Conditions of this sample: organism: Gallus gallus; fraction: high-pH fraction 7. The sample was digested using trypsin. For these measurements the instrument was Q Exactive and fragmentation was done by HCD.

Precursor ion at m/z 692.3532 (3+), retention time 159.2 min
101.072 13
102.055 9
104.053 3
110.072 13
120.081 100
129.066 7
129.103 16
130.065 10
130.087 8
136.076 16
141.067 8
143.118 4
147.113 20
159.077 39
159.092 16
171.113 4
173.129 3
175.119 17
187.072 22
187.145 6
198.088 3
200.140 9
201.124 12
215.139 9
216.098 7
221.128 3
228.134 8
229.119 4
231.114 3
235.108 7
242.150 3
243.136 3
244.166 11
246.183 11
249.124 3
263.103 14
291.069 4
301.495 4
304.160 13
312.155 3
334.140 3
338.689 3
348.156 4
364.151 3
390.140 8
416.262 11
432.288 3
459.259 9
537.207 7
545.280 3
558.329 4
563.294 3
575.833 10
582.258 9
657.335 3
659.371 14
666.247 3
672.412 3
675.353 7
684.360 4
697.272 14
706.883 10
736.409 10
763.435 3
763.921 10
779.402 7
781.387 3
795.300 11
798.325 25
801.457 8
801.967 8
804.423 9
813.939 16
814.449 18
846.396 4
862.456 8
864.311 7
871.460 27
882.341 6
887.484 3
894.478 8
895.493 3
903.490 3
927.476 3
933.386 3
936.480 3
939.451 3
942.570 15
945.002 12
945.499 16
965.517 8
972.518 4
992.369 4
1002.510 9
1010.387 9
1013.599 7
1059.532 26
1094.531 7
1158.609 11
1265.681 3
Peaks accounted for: 120.081 [imm F], 159.077 [a2], 871.460 [y15^2+], 187.072 [b2], 147.113 [y1], 945.499 [y16^2+ 13C], 813.939 [y14^2+], 129.103 [y1-H2O], 942.570 [y8], 110.072 [imm H], 945.002 [y16^2+], 246.183 [y2], 575.833 [y10^2+], 706.883 [y12^2+], 862.456 [y15-H2O^2+], 130.087 [y1-NH3], 1013.599 [y9], 364.151 [FDT internal], 173.129 [y3^2+], 334.140 [b3], 763.435 [y13^2+], 936.480 [y16-NH3^2+], 1265.681 [y11], 432.288 [y4]
Ranking:
#1 DAFDTLFDHAPDK(+57.02)LSVVK, 0.70
Neutral mass: 2074.038 Da